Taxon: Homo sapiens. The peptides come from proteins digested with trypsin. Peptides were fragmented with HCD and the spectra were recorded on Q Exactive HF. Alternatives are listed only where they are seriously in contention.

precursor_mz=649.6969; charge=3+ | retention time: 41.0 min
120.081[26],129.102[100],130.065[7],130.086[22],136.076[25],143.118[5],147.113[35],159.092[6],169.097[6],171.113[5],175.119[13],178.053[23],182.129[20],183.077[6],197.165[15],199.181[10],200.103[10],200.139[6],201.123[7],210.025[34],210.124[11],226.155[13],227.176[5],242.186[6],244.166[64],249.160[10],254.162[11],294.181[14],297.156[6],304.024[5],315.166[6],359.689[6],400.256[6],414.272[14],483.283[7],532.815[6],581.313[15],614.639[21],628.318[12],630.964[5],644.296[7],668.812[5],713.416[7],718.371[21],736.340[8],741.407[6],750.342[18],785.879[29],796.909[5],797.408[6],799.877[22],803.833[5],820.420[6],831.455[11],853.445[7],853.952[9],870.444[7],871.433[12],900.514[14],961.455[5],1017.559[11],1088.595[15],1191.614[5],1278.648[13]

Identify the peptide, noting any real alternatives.
KILGSGISSSSVLHGMVFK
Chance of being right: 0.99

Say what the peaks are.
m/z 120.081: imm F
m/z 129.102: y1-H2O
m/z 130.086: y1-NH3
m/z 147.113: y1
m/z 242.186: b2
m/z 294.181: y2
m/z 315.166: int LGSG
m/z 359.689: y6++
m/z 581.313: y5
m/z 718.371: y6
m/z 796.909: y16++
m/z 797.408: y16++ iso1
m/z 831.455: y7
m/z 853.445: y17++
m/z 853.952: y17++ iso1
m/z 1017.559: b11
m/z 1191.614: y11
m/z 1278.648: y12

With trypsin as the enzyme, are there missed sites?
The enzyme failed to cut after K1, giving a count of 1.